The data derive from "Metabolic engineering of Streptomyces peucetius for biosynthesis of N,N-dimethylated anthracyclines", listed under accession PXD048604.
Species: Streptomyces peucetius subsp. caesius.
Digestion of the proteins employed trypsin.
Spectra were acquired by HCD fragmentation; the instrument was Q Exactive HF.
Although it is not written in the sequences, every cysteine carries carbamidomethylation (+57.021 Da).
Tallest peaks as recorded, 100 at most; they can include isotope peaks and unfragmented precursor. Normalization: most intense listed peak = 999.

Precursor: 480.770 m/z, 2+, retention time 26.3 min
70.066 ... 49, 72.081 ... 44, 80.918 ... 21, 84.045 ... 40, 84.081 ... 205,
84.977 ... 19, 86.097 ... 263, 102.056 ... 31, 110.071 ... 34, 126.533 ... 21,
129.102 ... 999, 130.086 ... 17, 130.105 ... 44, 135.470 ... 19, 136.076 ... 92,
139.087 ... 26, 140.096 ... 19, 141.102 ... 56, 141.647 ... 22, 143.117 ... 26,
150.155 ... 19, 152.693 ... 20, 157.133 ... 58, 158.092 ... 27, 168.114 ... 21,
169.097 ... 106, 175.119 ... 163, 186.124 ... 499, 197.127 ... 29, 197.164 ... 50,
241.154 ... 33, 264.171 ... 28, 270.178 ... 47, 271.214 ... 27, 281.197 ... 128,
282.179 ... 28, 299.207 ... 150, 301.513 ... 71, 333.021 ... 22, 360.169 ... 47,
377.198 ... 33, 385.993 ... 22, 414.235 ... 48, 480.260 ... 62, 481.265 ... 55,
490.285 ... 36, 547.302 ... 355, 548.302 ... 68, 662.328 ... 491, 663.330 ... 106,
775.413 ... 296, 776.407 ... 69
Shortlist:
#1 GKLDGIAMR - secure
Elemental formula: C40H73N13O12S; Share of listed intensity explained: 59%; Bond coverage: 6 of 8; From protein: Type I glyceraldehyde-3-phosphate dehydrogenase (gap, A0ABY6I3E6); Location: 226-234; Order not shown by the fragments: G1-K2, A7-M8
Labelled peaks: 84.081 is imm. K-NH3, 86.097 is imm. L/I, 158.092 is y1-NH3, 168.114 is b2-H2O, 169.097 is b2-NH3, 175.119 is y1, 186.124 is b2, 271.214 is a3, 281.197 is b3-H2O, 282.179 is b3-NH3, 299.207 is b3, 360.169 is y3-NH3, 377.198 is y3, 414.235 is b4, 490.285 is y4, 547.302 is y5, 548.302 is y5 isotope, 662.328 is y6, 663.330 is y6 isotope, 775.413 is y7